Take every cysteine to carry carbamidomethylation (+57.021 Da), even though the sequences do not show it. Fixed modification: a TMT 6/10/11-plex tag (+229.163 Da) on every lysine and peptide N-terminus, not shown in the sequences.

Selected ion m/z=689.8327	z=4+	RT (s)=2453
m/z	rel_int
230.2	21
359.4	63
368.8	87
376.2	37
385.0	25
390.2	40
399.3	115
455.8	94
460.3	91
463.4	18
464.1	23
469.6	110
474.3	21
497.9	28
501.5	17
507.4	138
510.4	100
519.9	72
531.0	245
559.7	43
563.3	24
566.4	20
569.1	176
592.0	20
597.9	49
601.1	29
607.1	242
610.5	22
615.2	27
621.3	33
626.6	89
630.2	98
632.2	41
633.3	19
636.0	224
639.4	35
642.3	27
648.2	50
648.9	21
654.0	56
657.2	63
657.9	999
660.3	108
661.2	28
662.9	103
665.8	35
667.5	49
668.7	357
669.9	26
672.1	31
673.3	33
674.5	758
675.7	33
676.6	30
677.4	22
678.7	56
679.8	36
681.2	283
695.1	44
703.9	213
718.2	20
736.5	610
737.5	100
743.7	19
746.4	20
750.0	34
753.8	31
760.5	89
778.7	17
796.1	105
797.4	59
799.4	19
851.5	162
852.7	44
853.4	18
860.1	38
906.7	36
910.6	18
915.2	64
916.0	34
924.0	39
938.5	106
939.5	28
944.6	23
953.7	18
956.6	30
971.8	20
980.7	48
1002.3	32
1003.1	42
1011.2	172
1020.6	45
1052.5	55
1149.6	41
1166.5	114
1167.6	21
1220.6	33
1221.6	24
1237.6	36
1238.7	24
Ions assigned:
y4 510.4
y5 639.4
y6 736.5
y6(2+) 368.8
y7 851.5
y8 938.5
y9 1052.5
y10 1166.5
y11 1237.6
y16(2+) 860.1
y17(2+) 924.0
y18(2+) 980.7
b2 474.3
b4 660.3
b5 797.4
b5(2+) 399.3
b6 910.6
b6(2+) 455.8
b11(2+) 703.9
b12(2+) 760.5
b12(3+) 507.4
b13(2+) 796.1
b13(3+) 531.0
b14(3+) 569.1
b15(3+) 607.1
b17(2+) 1011.2
b17(3+) 674.5
y5-18 621.3
y10-17 1149.6
b11(3+) or y8(2+) 469.6
b4+i 661.2
y6+i 737.5
y8+i 939.5
y11+i 1238.7
Interpretation: DEVSHLQSGSHLANNSDPESTFR 0.99
Modifications: only the fixed ones; Molecular formula: C112[13C]4H179N34[15N]O43; Mass error: +0.6 ppm; Matched intensity: 51%; Backbone bonds with an ion: 14 of 22; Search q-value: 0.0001; Source protein: Protein transport protein Sec16A (SEC16A, O15027); Location: 281-303; Species: Homo sapiens; Precursor neutral mass: 2755.302 Da

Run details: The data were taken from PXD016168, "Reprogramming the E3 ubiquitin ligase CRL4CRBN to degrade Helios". The specimen is from Homo sapiens. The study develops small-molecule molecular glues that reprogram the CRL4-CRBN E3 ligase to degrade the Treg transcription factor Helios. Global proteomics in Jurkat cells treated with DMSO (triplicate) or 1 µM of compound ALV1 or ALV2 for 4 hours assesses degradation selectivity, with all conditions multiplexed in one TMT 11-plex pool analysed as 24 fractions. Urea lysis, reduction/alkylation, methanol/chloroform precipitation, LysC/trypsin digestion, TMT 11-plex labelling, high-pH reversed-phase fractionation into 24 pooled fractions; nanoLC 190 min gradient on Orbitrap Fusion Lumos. Proteins were subjected to digestion with trypsin. Acquired on Orbitrap Fusion Lumos with CID. The fragment scans are low resolution (about ±0.5 m/z).